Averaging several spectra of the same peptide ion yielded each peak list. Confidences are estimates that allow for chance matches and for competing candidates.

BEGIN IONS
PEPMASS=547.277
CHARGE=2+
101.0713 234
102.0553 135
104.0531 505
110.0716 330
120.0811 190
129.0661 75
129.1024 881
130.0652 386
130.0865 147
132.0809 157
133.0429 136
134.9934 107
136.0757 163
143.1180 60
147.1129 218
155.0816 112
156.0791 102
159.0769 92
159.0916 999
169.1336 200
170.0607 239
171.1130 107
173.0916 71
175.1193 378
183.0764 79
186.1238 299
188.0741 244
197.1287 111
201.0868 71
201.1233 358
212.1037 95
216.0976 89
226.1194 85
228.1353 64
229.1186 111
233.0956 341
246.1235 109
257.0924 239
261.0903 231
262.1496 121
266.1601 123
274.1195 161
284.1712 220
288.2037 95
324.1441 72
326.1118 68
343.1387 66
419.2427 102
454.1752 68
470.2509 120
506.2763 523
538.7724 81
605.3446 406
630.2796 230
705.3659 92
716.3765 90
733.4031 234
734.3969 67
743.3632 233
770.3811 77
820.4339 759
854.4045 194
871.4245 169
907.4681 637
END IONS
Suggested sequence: WSSQVSMLR (very high, 99%)
Chemical formula: C47H76N14O14S; Order not fixed by the main ion series: none
Ions assigned: 101.07 (Q immonium), 104.05 (M immonium), 159.09 (W immonium), 175.12 (y1), 246.12 (a2), 274.12 (b2), 288.20 (y2), 343.14 (b3-H2O), 419.24 (y3), 506.28 (y4), 605.34 (y5), 716.38 (y6-NH3), 733.40 (y6), 734.40 (y6 13C), 820.43 (y7), 907.47 (y8)

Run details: Organism of origin: Escherichia coli. Fragmentation type: HCD.